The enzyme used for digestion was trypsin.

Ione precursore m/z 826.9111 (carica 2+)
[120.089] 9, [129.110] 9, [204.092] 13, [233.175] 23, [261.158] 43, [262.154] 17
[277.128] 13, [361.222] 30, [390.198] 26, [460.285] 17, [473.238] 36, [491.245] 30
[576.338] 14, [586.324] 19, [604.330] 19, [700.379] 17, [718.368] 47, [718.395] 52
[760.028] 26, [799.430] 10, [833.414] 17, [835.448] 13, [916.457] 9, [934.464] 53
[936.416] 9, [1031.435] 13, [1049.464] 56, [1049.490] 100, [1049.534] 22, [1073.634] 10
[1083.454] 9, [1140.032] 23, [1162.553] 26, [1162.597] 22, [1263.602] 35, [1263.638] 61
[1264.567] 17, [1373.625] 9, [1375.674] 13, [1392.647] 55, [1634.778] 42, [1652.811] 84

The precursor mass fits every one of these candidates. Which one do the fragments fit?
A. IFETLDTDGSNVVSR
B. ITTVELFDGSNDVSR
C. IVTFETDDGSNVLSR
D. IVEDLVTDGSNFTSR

Choice A, IFETLDTDGSNVVSR. Counting the matched b and y ions gives 14 for A, 2 for B, 1 for C and 1 for D.

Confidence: near certain
Annotated peaks:
  1049.49 y10
  1652.81 p
  1392.65 y13
  934.46 y9
  718.40 y7
  261.16 b2
  473.24 b4-H2O
  1263.60 y12
  361.22 y3
  491.25 b4
  390.20 b3
  1162.55 y11
  586.32 b5-H2O
  604.33 b5
  262.15 y2
  460.29 y4
  700.38 y7-H2O
  833.41 y8
  576.34 a5
  916.46 y9-H2O
  1373.63 b13-H2O